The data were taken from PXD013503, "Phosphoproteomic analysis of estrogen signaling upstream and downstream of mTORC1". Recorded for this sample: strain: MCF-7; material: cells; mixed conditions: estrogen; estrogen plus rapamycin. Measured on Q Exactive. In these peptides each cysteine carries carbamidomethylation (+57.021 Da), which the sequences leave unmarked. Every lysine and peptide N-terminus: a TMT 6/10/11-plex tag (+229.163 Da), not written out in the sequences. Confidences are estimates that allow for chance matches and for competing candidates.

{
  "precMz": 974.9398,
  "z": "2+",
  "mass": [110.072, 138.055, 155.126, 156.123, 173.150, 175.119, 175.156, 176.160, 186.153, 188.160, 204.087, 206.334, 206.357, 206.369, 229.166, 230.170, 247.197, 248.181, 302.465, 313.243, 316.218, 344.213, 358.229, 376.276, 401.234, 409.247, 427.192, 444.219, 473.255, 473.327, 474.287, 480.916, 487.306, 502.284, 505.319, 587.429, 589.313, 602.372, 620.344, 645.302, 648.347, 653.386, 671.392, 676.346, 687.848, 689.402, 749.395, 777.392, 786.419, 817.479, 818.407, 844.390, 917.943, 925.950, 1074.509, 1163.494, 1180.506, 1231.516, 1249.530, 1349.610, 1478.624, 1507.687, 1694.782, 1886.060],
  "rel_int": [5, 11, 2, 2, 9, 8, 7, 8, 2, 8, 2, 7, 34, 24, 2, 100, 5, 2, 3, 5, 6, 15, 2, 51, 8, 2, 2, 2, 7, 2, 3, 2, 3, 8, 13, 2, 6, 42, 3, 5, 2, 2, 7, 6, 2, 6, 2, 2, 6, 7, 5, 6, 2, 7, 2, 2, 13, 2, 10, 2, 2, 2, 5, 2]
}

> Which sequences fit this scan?
NGTSSTCQDS(ph)PEK (confidence 0.99)

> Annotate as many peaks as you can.
y1 376.276, y2 505.319, y3 602.372, b1 344.213, b2 401.234, b3 502.284, b4 589.313, b5 676.346, b6 777.392, b9 1180.506, y2-H2O 487.306, y4-H3PO4 671.392, y5-H3PO4 786.419, y7-H3PO4 1074.509, y10-H3PO4 1349.610, y12-H3PO4 1507.687, b10-H3PO4 1249.530, a1 316.218, a3 474.287, a5 648.347, a6 749.395, prec-H3PO4²⁺ 925.950, tag ion 230.170

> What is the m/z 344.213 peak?
The identity of the m/z 344.213 peak is b1: the first residue (N), charge 1+.

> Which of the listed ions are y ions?
y1, y2 and y3.

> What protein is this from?
Fanconi anemia group J protein (BRIP1, Q9BX63), residues 119 to 131.